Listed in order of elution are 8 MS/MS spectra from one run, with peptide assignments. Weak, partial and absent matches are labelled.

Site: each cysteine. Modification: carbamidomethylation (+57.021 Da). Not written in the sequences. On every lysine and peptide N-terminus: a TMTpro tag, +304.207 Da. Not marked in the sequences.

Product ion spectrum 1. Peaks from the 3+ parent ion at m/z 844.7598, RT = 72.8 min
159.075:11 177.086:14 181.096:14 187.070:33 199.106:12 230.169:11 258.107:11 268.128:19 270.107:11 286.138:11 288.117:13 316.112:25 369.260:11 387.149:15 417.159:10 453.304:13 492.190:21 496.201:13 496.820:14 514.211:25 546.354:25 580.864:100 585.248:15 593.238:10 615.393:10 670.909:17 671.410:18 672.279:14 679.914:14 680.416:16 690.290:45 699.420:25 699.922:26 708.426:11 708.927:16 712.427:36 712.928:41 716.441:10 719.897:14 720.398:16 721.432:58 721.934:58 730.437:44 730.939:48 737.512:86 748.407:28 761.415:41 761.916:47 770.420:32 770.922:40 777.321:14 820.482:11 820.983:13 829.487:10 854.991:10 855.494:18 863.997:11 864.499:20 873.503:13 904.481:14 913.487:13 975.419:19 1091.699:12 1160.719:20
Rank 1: KPASVS[Phospho]PTTPTSPTEGEAS 0.99
Explained intensity: 59%
Residues the ladder does not order: P2-A3, S6-T9, P10-T11, E15-E17, A18-S19
Annotation:
177.086	y2
492.190	y5
593.238	y6
690.290	y7
777.321	y8
975.419	y10
737.512	b1
369.260	b1^2+
453.304	b3^2+
496.820	b4^2+
1091.699	b5
546.354	b5^2+
159.075	y2-18
288.117	y3-18
672.279	y7-18
1160.719	b6-98
580.864	b6-98^2+
679.914	b8-98^2+
719.897	b8-18^2+
730.437	b9-98^2+
770.420	b9-18^2+
829.487	b11-98^2+
181.096	internal PT-18
187.070	internal EG
199.106	internal PT
258.107	internal GEA
268.128	internal PTS-18
286.138	internal PTS
316.112	internal EGE
387.149	internal EGEA
417.159	internal TEGE
514.211	internal PTEGE
585.248	internal PTEGEA
680.416	b8-98^2+ isotope
720.398	b8-18^2+ isotope
730.939	b9-98^2+ isotope
770.922	b9-18^2+ isotope

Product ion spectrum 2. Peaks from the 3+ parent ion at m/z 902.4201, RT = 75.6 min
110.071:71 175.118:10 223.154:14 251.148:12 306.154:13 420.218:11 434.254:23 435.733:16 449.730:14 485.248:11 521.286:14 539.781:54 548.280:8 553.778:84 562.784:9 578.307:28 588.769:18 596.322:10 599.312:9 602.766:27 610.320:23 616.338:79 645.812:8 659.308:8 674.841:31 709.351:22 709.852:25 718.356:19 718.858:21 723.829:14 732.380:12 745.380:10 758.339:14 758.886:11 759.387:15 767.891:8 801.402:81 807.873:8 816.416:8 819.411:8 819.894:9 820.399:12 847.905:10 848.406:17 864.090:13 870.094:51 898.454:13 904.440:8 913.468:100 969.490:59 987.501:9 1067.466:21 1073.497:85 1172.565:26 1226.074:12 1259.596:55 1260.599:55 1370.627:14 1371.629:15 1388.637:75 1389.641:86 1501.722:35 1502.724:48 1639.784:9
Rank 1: ESGPGS[Phospho]PAHIESVCPAEPVSASR 0.90
Explained intensity: 81%
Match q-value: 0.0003
Residues the ladder does not order: P4-G5, S6-A8, P18-V19, S20-S22
Annotation:
175.118	y1
420.218	y4
616.338	y6
745.380	y7
816.416	y8
913.468	y9
1073.497	y10
1172.565	y11
1259.596	y12
1388.637	y13
1501.722	y14
819.894	y15^2+
434.254	b1
521.286	b2
578.307	b3
732.380	b5
1067.466	b8
602.766	b9^2+
659.308	b10^2+
723.829	b11^2+
599.312	y6-17
1370.627	y13-18
801.402	b6-98
898.454	b7-98
969.490	b8-98
553.778	b9-98^2+
610.320	b10-98^2+
674.841	b11-98^2+
718.356	b12-98^2+
758.339	b12-18^2+
767.891	b13-98^2+
807.873	b13-18^2+
847.905	b14-98^2+
223.154	internal HI-28
251.148	internal HI
306.154	internal PAH
548.280	internal PAHIE
110.071	imm(H)
718.858	b12-98^2+ isotope
820.399	y15^2+ isotope
848.406	b14-98^2+ isotope
1260.599	y12 isotope
1371.629	y13-18 isotope
1389.641	y13 isotope
1502.724	y14 isotope

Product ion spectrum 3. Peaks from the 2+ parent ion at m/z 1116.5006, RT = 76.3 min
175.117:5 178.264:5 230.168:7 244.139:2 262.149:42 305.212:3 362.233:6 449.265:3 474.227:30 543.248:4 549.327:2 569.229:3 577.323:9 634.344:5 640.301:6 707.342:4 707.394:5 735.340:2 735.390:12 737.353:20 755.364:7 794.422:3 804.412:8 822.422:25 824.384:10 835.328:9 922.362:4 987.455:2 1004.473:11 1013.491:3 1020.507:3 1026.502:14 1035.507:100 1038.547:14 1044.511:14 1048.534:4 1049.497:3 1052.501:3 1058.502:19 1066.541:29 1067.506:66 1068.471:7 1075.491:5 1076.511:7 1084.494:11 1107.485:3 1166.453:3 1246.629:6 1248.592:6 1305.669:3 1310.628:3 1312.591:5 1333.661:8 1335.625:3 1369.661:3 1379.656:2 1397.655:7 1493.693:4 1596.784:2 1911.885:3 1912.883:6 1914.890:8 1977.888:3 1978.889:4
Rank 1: GSQGTSPFPM[Oxidation]SPPS[Phospho]PDSR 0.99
Explained intensity: 60%
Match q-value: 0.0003
Residues the ladder does not order: P7-F8, P9-M10, P12-S14, P15-D16
Annotation:
175.117	y1
262.149	y2
474.227	y4
835.328	y7
922.362	y8
1166.453	y10
362.233	b1
449.265	b2
577.323	b3
634.344	b4
735.390	b5
822.422	b6
1066.541	b8
1310.628	b10
1397.655	b11
244.139	y2-18
543.248	y5-98
640.301	y6-98
737.353	y7-98
824.384	y8-98
1068.471	y10-98
1312.591	y12-98
804.412	b6-18
1048.534	b8-18
1246.629	b10-64
1333.661	b11-64
1379.656	b11-18
549.327	a3
707.394	a5
794.422	a6
1038.547	a8
1369.661	a11
1067.506	precursor-98^2+
1084.494	precursor-64^2+
1107.485	precursor-18^2+
305.212	whole tag

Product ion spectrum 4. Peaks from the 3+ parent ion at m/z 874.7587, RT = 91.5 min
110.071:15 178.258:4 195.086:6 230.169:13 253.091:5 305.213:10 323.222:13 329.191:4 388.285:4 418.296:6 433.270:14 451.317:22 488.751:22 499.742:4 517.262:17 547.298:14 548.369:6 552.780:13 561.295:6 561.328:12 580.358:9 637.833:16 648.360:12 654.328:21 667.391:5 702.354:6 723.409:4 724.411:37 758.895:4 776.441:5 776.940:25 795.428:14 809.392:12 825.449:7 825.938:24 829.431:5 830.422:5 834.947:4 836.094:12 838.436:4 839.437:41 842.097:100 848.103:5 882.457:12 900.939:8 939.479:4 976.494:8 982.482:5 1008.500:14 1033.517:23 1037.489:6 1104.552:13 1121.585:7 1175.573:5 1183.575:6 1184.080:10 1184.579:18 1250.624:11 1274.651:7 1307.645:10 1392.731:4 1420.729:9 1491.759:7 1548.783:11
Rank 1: QQSFSGS[Phospho]LEGLAGHDGSEK 0.99
Explained intensity: 68%
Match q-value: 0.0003
Residues the ladder does not order: G10-L11
Annotation:
451.317	y1
580.358	y2
667.391	y3
724.411	y4
839.437	y5
976.494	y6
488.751	y6^2+
1033.517	y7
517.262	y7^2+
1104.552	y8
552.780	y8^2+
1274.651	y10
637.833	y10^2+
702.354	y11^2+
758.895	y12^2+
433.270	b1
561.328	b2
648.360	b3
795.428	b4
882.457	b5
939.479	b6
982.482	y17-98^2+
1008.500	b7-98
1121.585	b8-98
1250.624	b9-98
1307.645	b10-98
1420.729	b11-98
1491.759	b12-98
1548.783	b13-98
900.939	b15-98^2+
1037.489	b18-98^2+
842.097	precursor-98^3+
195.086	internal GH
253.091	internal HD
110.071	imm(H)
305.213	whole tag

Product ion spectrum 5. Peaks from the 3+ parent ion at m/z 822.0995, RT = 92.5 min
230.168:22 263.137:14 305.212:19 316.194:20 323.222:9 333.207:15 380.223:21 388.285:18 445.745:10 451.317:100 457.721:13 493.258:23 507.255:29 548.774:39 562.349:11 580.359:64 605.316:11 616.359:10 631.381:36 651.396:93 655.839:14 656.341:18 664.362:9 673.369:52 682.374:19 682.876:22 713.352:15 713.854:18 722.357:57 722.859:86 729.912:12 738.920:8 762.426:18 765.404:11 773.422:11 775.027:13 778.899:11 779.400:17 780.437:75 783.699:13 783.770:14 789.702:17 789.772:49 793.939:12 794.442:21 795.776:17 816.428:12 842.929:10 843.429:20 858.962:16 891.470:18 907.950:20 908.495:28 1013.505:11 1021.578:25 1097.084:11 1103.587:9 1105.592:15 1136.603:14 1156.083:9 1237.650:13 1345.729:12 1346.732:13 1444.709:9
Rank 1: RS[Phospho]TQGVTLTDLQEAEK 0.50 / RST[Phospho]QGVTLTDLQEAEK 0.50
The peaks do not settle the modification site.
Annotation under the best match:
451.317	y1
580.359	y2
651.396	y3
780.437	y4
908.495	y5
1021.578	y6
1136.603	y7
1237.650	y8
457.721	b5^2+
1013.505	b6
507.255	b6^2+
722.357	b10^2+
778.899	b11^2+
842.929	b12^2+
562.349	y2-18
762.426	y4-18
891.470	y5-17
445.745	y5-18^2+
631.381	b3-98
316.194	b3-98^2+
380.223	b4-98^2+
548.774	b7-18^2+
605.316	b8-18^2+
655.839	b9-18^2+
1345.729	b10-98
673.369	b10-98^2+
713.352	b10-18^2+
729.912	b11-98^2+
793.939	b12-98^2+
816.428	precursor-17^3+
305.212	whole tag
656.341	b9-18^2+ isotope
713.854	b10-18^2+ isotope
722.859	b10^2+ isotope
779.400	b11^2+ isotope
794.442	b12-98^2+ isotope
843.429	b12^2+ isotope
1346.732	b10-98 isotope

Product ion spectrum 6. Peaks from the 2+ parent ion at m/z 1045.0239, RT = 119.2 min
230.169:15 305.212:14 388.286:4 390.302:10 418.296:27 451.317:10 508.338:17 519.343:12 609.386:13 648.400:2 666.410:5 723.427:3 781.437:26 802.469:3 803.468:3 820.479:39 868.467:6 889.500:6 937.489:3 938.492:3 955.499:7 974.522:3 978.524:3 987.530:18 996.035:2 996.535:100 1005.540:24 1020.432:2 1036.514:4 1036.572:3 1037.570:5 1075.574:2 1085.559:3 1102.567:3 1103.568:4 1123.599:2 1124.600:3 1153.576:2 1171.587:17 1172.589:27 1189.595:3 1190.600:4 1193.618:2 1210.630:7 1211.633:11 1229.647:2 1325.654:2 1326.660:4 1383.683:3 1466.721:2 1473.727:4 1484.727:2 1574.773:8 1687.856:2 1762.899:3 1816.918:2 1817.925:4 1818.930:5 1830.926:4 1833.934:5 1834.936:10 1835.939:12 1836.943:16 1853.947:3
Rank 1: LTFDSSFS[Phospho]PNTGK 0.99
Explained intensity: 44%
Residues the ladder does not order: none
Annotation:
451.317	y1
508.338	y2
609.386	y3
723.427	y4
820.479	y5
418.296	b1
519.343	b2
666.410	b3
781.437	b4
868.467	b5
955.499	b6
1102.567	b7
802.469	y5-18
889.500	y6-98
1036.572	y7-98
1123.599	y8-98
1210.630	y9-98
1325.654	y10-98
648.400	b3-18
937.489	b6-18
1171.587	b8-98
390.302	a1
996.035	precursor-98^2+
1036.514	precursor-17^2+
305.212	whole tag
803.468	y5-18 isotope
1103.568	b7 isotope
1124.600	y8-98 isotope

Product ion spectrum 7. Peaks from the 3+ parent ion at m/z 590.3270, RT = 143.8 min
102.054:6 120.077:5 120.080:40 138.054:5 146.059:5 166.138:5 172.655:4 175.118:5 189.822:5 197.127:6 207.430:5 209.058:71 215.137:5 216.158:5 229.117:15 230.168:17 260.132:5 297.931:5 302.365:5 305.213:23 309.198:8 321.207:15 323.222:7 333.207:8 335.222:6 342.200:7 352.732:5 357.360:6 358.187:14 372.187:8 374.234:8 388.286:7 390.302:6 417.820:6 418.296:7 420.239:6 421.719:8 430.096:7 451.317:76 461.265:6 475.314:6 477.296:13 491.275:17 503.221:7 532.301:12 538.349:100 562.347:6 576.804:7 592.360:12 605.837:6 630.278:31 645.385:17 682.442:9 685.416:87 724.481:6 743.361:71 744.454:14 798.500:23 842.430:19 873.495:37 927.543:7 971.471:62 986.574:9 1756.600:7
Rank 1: S[Phospho]SAIVEIFSK 0.75 / SS[Phospho]AIVEIFSK 0.25
The peaks do not settle the modification site.
Annotation under the best match:
451.317	y1
538.349	y2
685.416	y3
798.500	y4
927.543	y5
630.278	b3
743.361	b4
842.430	b5
971.471	b6
461.265	b2-98
532.301	b3-98
645.385	b4-98
744.454	b5-98
873.495	b6-98
986.574	b7-98
229.117	internal VE
342.200	internal IVE
102.054	imm(E)
120.080	imm(F)
305.213	whole tag

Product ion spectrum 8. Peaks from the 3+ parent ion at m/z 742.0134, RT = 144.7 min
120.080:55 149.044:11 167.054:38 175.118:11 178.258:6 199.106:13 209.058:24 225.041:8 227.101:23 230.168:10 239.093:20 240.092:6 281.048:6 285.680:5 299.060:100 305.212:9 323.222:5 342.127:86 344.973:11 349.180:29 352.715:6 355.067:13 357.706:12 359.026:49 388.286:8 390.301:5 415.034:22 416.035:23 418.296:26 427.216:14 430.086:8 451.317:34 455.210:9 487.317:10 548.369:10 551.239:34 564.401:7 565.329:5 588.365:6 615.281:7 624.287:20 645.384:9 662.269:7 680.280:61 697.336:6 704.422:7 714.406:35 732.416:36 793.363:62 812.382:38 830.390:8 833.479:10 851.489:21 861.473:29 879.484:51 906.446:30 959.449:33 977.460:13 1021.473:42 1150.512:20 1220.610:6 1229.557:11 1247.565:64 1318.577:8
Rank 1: LS[Phospho]TGSFPEDLLESDSSR 0.75 / LST[Phospho]GSFPEDLLESDSSR 0.20
The peaks do not settle the modification site.
Annotation under the best match:
175.118	y1
349.180	y3
551.239	y5
680.280	y6
793.363	y7
906.446	y8
1021.473	y9
1150.512	y10
1247.565	y11
624.287	y11^2+
418.296	b1
830.390	b5
977.460	b6
1318.577	b9
662.269	y6-18
1229.557	y11-18
615.281	y11-18^2+
487.317	b2-98
588.365	b3-98
645.384	b4-98
732.416	b5-98
812.382	b5-18
879.484	b6-98
959.449	b6-18
1220.610	b9-98
390.301	a1
199.106	internal PE-28
227.101	internal PE
342.127	internal PED
455.210	internal PEDL
697.336	internal PEDLLE
120.080	imm(F)
305.212	whole tag

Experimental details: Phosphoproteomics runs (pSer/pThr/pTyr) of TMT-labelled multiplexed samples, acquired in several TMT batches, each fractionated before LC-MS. Recorded for this sample: fraction: 6. Proteolysis: trypsin. Fragmentation technique: HCD.